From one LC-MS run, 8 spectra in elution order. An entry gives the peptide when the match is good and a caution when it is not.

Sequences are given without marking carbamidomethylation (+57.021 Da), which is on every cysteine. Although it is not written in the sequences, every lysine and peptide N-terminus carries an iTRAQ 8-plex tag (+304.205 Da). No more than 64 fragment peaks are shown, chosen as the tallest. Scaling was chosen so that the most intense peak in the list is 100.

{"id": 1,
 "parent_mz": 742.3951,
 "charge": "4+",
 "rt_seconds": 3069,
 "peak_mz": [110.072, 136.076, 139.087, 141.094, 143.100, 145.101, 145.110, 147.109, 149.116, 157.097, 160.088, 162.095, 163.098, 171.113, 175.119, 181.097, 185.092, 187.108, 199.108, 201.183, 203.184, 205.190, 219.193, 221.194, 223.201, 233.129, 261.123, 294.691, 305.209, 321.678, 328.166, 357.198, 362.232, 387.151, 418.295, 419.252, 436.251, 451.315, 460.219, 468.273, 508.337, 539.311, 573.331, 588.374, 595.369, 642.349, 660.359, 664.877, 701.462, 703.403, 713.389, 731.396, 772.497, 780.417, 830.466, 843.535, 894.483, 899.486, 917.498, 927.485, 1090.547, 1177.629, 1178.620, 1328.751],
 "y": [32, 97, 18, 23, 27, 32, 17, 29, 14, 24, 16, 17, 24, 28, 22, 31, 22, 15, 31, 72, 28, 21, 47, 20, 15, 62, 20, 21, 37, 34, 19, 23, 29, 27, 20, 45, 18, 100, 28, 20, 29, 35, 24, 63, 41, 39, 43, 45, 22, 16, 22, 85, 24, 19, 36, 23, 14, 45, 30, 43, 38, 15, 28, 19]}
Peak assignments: 451.32 (y1 +K), 588.37 (y2 +H), 294.69 (y2 2+), 701.46 (y3 +L), 772.50 (y4 +A), 843.54 (y5 +A), 1328.75 (y10), 664.88 (y10 2+), 894.48 (y14 2+), 362.23 (b1 +G), 419.25 (b2 +G), 573.33 (b4 +PG), 660.36 (b5 +S), 731.40 (b6 +A), 830.47 (b7 +V), 917.50 (b8 +S), 1177.63 (b10 +PY), 642.35 (b5-H2O), 713.39 (b6-H2O), 899.49 (b8-H2O), 703.40 (a6), 157.10 (internal SP-CO), 171.11 (internal AV), 181.10 (internal PT-H2O), 185.09 (internal SP), 187.11 (internal VS), 199.11 (internal PT), 233.13 (internal PY-CO), 261.12 (internal PY), 387.15 (internal PSSD), 460.22 (internal PTFN), 110.07 (imm H), 136.08 (imm Y), 305.21 (tag ion)
Assignment: GGPGSAVSPYPTFNPSSDVAALHK as its M+2 isotope, probability 95%
Monoisotopic mass: 2963.5602 Da; Backbone bonds with an ion: 14 of 23; Protein match: Annexin A1 (ANXA1, P04083); Measured neutral mass: 2965.551 Da (M+2 peak); Residues the ladder does not order: P3-G4, P9-Y10, P11-N14, P15-V19

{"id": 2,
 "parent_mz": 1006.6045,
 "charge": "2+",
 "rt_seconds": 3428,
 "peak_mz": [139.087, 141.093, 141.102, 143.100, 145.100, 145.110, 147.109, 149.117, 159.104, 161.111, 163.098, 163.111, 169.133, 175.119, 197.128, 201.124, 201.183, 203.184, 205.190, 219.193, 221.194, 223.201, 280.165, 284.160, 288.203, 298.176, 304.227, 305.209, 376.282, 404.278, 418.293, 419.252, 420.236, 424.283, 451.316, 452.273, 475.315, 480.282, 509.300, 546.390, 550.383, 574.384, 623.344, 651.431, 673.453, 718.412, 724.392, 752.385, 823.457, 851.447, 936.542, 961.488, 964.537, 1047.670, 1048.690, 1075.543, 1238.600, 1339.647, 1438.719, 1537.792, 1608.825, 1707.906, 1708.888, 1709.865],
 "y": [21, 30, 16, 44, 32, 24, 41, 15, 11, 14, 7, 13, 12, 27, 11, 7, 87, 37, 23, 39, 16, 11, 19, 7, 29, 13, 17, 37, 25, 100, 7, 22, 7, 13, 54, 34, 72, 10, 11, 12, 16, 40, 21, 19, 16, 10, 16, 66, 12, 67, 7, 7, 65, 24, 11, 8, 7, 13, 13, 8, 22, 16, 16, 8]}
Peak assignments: 451.32 (y1 +K), 550.38 (y2 +V), 651.43 (y3 +T), 1047.67 (y7), 509.30 (b2 +FG), 623.34 (b3 +N), 752.39 (b4 +E), 851.45 (b5 +V), 964.54 (b6 +I), 424.28 (a1), 724.39 (a4), 823.46 (a5), 936.54 (a6), 280.17 (internal PVT-H2O), 298.18 (internal PVT), 305.21 (tag ion)
Assignment: FGNEVIPVTVTVK as its M+1 isotope, probability 99%
Monoisotopic mass: 2010.1975 Da; Backbone bonds with an ion: 8 of 12; Protein match: Acetyl-CoA acetyltransferase, mitochondrial (ACAT1, P24752); Measured neutral mass: 2011.194 Da (M+1 peak); Residues the ladder does not order: F1-G2, P7-V10

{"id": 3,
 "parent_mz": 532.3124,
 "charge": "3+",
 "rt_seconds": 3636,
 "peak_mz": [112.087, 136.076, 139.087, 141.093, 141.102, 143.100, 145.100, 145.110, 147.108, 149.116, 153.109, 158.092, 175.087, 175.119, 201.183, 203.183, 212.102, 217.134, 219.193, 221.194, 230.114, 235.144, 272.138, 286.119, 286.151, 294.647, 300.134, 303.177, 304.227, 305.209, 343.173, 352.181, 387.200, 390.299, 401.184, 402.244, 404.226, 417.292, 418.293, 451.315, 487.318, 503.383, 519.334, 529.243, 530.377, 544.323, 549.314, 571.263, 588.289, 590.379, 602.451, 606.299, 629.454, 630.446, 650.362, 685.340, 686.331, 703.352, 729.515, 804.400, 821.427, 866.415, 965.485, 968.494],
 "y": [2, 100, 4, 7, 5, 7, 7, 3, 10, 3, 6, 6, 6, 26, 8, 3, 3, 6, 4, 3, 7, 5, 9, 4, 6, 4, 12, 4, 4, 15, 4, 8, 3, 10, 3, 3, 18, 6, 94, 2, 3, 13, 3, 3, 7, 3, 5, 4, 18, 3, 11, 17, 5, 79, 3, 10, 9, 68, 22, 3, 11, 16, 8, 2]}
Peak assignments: 175.12 (y1 +R), 303.18 (y2 +Q), 404.23 (y3 +T), 606.30 (y4 +W[Oxidation]), 703.35 (y5 +P), 352.18 (y5 2+), 866.42 (y6 +Y), 965.49 (y7 +V), 418.29 (b1 +L), 630.45 (b3 +LV), 729.52 (b4 +V), 158.09 (y1-NH3), 286.15 (y2-NH3), 387.20 (y3-NH3), 588.29 (y4-H2O), 294.65 (y4-H2O 2+), 685.34 (y5-H2O), 686.33 (y5-NH3), 343.17 (y5-H2O 2+), 390.30 (a1), 503.38 (a2), 602.45 (a3), 212.10 (internal TQ-H2O), 230.11 (internal TQ), 272.14 (internal PW[Oxidation]-CO), 300.13 (internal PW[Oxidation]), 401.18 (internal PW[Oxidation]T), 529.24 (internal PW[Oxidation]TQ), 112.09 (imm R-NH3), 136.08 (imm Y)
Assignment: LLVVYPW[Oxidation]TQR, probability 75%
Measured neutral mass: 1593.915 Da

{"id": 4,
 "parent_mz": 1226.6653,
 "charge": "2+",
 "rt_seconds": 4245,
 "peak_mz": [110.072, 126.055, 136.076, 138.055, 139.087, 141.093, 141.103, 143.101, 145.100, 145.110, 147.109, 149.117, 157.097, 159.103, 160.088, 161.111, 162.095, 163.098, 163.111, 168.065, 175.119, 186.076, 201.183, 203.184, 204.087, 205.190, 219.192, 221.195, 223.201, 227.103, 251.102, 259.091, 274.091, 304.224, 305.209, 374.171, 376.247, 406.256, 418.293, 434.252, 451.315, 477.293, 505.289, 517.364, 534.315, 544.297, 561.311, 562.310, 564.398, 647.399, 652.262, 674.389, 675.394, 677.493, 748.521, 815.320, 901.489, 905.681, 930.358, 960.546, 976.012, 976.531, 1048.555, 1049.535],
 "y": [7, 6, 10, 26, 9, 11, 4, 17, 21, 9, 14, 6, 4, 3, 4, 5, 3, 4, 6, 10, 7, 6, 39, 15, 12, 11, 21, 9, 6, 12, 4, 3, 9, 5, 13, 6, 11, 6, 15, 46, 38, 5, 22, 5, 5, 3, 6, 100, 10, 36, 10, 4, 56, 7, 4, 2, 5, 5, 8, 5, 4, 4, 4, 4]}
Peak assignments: 451.32 (y1 +K), 564.40 (y2 +I), 748.52 (y4 +AL), 434.25 (b1 +E), 505.29 (b2 +A), 562.31 (b3 +G), 675.39 (b4 +I), 901.49 (b6 +PE), 1048.56 (b7 +F), 544.30 (b3-H2O), 406.26 (a1), 477.29 (a2), 534.32 (a3), 647.40 (a4), 227.10 (internal PE), 374.17 (internal PEF), 652.26 (internal PEFYD), 815.32 (internal PEFYDY), 136.08 (imm Y), 305.21 (tag ion)
Assignment: EAGIPEFYDYDVALIK as its M+1 isotope, probability 99%
Monoisotopic mass: 2450.3195 Da; Backbone bonds with an ion: 9 of 15; Protein match: Complement factor B (CFB, P00751); Measured neutral mass: 2451.316 Da (M+1 peak); Residues the ladder does not order: P5-E6, Y8-V12, A13-L14

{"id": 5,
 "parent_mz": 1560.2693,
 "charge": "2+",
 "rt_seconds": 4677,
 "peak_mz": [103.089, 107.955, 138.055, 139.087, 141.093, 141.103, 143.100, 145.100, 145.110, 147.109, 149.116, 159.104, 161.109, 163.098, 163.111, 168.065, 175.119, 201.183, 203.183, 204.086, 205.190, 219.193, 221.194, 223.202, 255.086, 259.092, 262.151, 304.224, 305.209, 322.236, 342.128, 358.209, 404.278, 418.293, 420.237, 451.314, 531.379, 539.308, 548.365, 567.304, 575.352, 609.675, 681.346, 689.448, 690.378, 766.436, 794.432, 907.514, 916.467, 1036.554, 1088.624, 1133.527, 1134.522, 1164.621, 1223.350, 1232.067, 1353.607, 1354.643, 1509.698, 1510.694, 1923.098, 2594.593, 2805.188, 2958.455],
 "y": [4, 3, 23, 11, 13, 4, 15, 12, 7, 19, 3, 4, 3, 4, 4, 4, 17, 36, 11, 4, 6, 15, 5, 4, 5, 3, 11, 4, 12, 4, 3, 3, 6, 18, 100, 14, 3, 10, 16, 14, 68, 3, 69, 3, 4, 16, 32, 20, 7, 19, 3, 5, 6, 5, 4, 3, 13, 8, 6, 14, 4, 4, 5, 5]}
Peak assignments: 175.12 (y1 +R), 262.15 (y2 +S), 575.35 (y5 +SLI), 690.38 (y6 +D), 916.47 (y8 +PE), 1133.53 (y10 +GC), 1353.61 (y12 +GY), 1509.70 (y14 +GV), 420.24 (b1 +D), 567.30 (b2 +F), 681.35 (b3 +N), 794.43 (b4 +L), 907.51 (b5 +L), 1036.55 (b6 +E), 1164.62 (b7 +Q), 358.21 (y3-NH3), 539.31 (a2), 766.44 (a4), 342.13 (internal PED), 305.21 (tag ion), 1134.52 (y10 isotope), 1510.69 (y14 isotope)
Assignment: DFNLLEQTETLGVGYGCPEDSLISR as its M+2 isotope, probability 99%
Monoisotopic mass: 3116.5279 Da; Backbone bonds with an ion: 15 of 24; Protein match: Laminin subunit alpha-4 (LAMA4, Q16363); Measured neutral mass: 3118.524 Da (M+2 peak); Residues the ladder does not order: T8-L11, G12-V13, G14-Y15, G16-C17, P18-E19, S21-I23

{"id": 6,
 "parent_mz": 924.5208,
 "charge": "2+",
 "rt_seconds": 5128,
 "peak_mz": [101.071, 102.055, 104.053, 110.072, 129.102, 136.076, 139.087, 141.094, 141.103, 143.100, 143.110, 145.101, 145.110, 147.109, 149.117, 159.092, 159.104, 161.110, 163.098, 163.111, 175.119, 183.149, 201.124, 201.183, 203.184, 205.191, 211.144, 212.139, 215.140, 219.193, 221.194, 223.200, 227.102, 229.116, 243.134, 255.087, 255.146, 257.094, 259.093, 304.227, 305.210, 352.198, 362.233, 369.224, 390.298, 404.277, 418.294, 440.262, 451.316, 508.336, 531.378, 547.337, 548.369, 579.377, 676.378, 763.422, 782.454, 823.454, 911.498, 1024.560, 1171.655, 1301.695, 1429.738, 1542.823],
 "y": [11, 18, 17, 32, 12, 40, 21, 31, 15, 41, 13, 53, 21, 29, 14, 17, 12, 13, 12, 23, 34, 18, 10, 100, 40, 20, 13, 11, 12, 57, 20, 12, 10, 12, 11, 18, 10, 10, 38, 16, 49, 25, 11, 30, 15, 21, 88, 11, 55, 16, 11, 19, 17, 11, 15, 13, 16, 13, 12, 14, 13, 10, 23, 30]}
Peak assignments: 175.12 (y1 +R), 369.22 (y3 +PP), 440.26 (y4 +A), 782.45 (y7 +QTL), 911.50 (y8 +E), 1024.56 (y9 +L), 1171.66 (y10 +F), 1429.74 (y12 +EE), 418.29 (b1 +I), 547.34 (b2 +E), 676.38 (b3 +E), 823.45 (b4 +F), 255.15 (y2-NH3), 352.20 (y3-NH3), 390.30 (a1), 101.07 (imm Q), 102.06 (imm E)
Assignment: IEEFLEQTLAPPR as its M+1 isotope, probability 90%
Monoisotopic mass: 1846.0143 Da; Backbone bonds with an ion: 9 of 12; Protein match: Chloride intracellular channel protein 2 (CLIC2, O15247); Measured neutral mass: 1847.027 Da (M+1 peak); Residues the ladder does not order: Q7-L9

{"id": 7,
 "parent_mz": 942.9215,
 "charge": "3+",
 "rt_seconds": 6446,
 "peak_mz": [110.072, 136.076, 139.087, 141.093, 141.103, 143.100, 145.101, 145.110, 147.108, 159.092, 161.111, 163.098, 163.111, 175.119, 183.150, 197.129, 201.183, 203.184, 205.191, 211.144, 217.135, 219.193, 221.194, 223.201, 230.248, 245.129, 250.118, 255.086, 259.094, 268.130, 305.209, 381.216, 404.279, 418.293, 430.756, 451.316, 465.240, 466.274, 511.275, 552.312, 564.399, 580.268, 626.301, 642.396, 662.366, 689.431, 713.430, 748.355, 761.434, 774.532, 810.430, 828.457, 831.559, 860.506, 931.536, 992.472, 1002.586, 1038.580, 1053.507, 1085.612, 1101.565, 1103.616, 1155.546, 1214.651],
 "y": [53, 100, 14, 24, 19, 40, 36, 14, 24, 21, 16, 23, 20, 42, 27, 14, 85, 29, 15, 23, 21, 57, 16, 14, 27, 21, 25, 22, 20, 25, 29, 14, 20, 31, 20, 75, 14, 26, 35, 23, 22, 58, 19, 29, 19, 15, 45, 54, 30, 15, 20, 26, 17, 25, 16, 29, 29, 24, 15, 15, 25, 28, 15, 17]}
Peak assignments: 451.32 (y1 +K), 564.40 (y2 +I), 774.53 (y4 +PI), 831.56 (y5 +G), 689.43 (b7 2+), 159.09 (imm W), 305.21 (tag ion)
Assignment: TTIEKPVWLGFLGPIIK as its M+2 isotope, probability 55%
Measured neutral mass: 2825.743 Da (M+2 peak)

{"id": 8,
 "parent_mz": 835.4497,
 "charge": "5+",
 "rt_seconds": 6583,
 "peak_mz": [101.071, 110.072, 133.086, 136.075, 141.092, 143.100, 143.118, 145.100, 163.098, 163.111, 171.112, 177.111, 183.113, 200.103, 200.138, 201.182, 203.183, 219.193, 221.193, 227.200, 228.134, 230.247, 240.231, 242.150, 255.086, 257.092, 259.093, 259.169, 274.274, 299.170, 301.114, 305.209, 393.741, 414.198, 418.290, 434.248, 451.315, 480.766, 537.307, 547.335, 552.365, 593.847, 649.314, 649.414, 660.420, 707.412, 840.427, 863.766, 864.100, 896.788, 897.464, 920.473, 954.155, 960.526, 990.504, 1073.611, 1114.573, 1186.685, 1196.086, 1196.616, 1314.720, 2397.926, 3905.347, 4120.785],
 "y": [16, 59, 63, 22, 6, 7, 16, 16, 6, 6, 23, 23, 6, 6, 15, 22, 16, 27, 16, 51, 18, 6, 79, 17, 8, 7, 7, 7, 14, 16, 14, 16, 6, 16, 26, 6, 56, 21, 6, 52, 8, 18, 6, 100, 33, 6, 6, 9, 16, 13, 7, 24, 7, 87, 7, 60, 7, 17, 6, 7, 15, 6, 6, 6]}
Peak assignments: 451.32 (y1 +K), 552.37 (y2 +T), 649.41 (y3 +P), 393.74 (y4 2+ +H), 1114.57 (y16 2+), 1196.09 (y17 2+ +Y), 840.43 (y18 3+ +Q), 864.10 (y19 3+ +A), 418.29 (b1 +L), 547.34 (b2 +E), 660.42 (b3 +I), 960.53 (b6 +GQD), 1073.61 (b7 +L), 1186.69 (b8 +I), 143.12 (internal IG-CO), 171.11 (internal IG), 200.10 (internal AQ), 200.14 (internal QV-CO), 228.13 (internal QV), 242.15 (internal IQ), 299.17 (internal IGQ), 301.11 (internal GQD), 414.20 (internal IGQD), 101.07 (imm Q), 110.07 (imm H), 136.08 (imm Y), 305.21 (tag ion)
Assignment: LEIGQDLIQVAVAQYADTVRPEFYFN[Deamidated]THPTK, probability 60%; else LEIGQDLIQVAVAQYADTVRPEFYFNTHPTK as its M+1 isotope, probability 30%
The extra dalton could be deamidation or an isotope peak.
Protein match: Collagen alpha-3(VI) chain (COL6A3, P12111); Measured neutral mass: 4172.212 Da

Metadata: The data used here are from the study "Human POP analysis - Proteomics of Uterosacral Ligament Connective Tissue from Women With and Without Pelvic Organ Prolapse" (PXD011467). Sample species: Homo sapiens. Conditions of this sample: material: uterosacral ligament connective tissue. The peptides result from digestion with trypsin. What were the spectra measured on? Q Exactive.